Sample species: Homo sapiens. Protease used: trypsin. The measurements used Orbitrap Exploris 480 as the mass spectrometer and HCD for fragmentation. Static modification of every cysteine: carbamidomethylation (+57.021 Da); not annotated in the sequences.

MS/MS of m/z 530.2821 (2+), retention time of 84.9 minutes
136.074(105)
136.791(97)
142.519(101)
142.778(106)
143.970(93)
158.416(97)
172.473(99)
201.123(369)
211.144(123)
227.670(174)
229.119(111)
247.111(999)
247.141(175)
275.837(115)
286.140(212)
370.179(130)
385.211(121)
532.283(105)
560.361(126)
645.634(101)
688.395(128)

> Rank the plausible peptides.
DLGVFIPAPM
Confidence: 0.99

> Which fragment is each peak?
a2 = 201.12 | int. IP = 211.14 | b2 = 229.12 | y2 = 247.11 | b3 = 286.14 | b4 = 385.21 | b5 = 532.28

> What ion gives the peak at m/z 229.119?
You are looking at b2 at m/z 229.119, which corresponds to the first 2 residues (DL), charge 1+.